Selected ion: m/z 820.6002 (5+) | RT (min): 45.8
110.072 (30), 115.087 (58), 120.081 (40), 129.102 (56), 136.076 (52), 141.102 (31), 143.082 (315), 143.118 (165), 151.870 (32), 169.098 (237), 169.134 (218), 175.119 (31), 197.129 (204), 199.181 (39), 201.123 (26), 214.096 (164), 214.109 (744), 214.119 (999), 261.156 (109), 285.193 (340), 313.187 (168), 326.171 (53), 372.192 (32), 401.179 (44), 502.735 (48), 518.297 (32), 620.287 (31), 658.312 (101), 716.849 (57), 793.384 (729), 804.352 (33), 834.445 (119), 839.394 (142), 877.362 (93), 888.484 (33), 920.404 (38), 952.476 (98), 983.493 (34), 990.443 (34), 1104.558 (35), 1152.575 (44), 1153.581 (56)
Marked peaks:
- y2+, 261.156
- y4+, 518.297
- y7+, 839.394
- y8+, 952.476
- y17++, 983.493
- b2+, 143.082
- b3+, 214.119
- b4+, 313.187
- y1-H2O+, 129.102
- y3-H2O+, 372.192
- y8-CH4SO+, 888.484
- a2+, 115.087
- a4+, 285.193
- internal PVE, 326.171
- imm H, 110.072
- imm F, 120.081
Interpretation: AAAVPVEFQEHHLSEVQNM(+15.99)ASEEKLEQVLSSM(+15.99)KENK
Conf.: 60%
Observed mass: 4097.965 Da

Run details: Conditions of this sample: material: SDS-PAGE gel band of immunoprecipitate; treatment: immunoprecipitation with monoclonal antibody; extract: antibody pull-down, in-gel digest. Enzyme: trypsin. Ions fragmented via HCD.